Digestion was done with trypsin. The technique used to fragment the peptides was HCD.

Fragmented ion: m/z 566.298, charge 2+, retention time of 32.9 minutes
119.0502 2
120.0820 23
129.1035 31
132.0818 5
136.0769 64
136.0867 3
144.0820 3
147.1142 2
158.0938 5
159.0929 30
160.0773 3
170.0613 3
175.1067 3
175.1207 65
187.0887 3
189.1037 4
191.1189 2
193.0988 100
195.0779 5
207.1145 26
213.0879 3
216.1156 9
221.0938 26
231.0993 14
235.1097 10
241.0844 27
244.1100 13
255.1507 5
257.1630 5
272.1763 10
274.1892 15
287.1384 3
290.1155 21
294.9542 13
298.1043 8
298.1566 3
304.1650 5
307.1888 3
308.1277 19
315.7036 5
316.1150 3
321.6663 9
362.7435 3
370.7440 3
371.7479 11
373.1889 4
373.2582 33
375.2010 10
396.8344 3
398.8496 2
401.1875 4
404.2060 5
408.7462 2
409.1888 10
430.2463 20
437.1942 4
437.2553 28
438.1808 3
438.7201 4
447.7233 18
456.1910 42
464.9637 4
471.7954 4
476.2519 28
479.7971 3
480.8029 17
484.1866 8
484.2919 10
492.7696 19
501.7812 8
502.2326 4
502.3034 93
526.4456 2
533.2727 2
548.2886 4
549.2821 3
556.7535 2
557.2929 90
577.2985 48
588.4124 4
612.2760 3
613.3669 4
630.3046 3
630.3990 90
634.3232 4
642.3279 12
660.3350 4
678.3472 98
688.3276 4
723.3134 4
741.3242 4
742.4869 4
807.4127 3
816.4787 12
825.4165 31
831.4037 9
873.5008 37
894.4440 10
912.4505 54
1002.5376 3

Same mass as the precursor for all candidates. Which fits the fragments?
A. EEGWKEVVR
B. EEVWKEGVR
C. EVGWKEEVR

(A)
For the b and y ions, the match counts are 13 for A, 7 for B and 4 for C.

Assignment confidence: high, 99%
Ion assignments: y4 (502.3034) | p-H2O^2 (557.2929) | y5 (630.3990) | y1 (175.1207) | y7 (873.5008) | y3 (373.2582) | imm(W) (159.0929) | y7^2 (437.2553) | b2-H2O (241.0844) | y8-H2O^2 (492.7696) | y2 (274.1892) | a2 (231.0993) | y6 (816.4787) | y4-H2O (484.2919) | b3-H2O (298.1043) | b4-H2O (484.1866) | y8^2 (501.7812) | y5^2 (315.7036) | y1-NH3 (158.0938) | y2-NH3 (257.1630) | b6-H2O (741.3242) | y5-NH3 (613.3669) | y8 (1002.5376) | b5-H2O (612.2760) | y5-NH3^2 (307.1888) | b3 (316.1150) | y6^2 (408.7462)